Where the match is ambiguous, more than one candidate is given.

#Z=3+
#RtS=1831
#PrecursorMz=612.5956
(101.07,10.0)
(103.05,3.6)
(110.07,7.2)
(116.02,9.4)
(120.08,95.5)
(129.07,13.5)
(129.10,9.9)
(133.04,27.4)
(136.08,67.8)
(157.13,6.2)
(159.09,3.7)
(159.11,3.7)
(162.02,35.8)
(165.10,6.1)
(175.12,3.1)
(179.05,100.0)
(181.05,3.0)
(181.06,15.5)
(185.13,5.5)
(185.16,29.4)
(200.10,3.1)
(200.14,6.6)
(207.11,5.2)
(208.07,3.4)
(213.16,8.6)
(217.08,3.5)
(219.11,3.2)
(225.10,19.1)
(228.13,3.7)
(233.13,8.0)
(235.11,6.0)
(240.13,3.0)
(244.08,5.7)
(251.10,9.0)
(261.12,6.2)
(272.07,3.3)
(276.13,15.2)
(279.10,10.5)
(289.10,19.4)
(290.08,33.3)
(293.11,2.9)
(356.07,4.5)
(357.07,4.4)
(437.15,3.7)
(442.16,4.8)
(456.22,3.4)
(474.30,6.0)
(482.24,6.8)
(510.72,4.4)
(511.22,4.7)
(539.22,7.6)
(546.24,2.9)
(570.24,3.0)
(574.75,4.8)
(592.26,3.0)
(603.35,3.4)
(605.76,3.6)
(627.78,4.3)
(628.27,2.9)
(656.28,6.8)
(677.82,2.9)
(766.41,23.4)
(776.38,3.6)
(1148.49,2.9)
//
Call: SHKEPYYDYAGAFQC[Carbamidomethyl]
How sure: near certain, 99%
Modified residues: carbamidomethylation on C15
Molecular formula: C83H110N20O26S
Theoretical neutral mass: 1834.7621 Da
Share of listed intensity explained: 67%
Bonds covered: 7 of 14
Measured neutral mass: 1834.765 Da
Cleavage: one end was not made by the enzyme
Stretches of unproven order: S1-H2, K3-E4, P5-D8, A12-Q14
Annotation: 179.05 is y1 | 225.10 is b2 | 482.24 is b4 | 510.72 is b8^2 | 592.26 is b9^2 | 627.78 is b10^2 | 656.28 is b11^2 | 289.10 is y2-H2O | 290.08 is y2-NH3 | 437.15 is y3-NH3 | 129.07 is internal-AG | 200.10 is internal-AGA | 207.11 is internal-YA-CO | 219.11 is internal-AF | 233.13 is internal-PY-CO | 235.11 is internal-YA | 251.10 is internal-YD-CO | 261.12 is internal-PY | 276.13 is internal-FQ | 279.10 is internal-YD | 442.16 is internal-YYD | 539.22 is internal-PYYD | 101.07 is imm Q | 110.07 is imm H | 120.08 is imm F | 133.04 is imm C(cam) | 136.08 is imm Y | 511.22 is b8^2+i

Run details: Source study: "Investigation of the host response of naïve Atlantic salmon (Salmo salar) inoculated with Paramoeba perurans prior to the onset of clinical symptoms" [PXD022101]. Origin (species): Salmo salar. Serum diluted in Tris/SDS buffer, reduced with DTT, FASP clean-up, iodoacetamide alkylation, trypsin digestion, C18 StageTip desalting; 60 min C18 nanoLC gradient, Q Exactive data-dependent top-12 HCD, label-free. Experimental condition: material: blood serum. For digestion, trypsin was used. Acquisition: HCD on Q Exactive.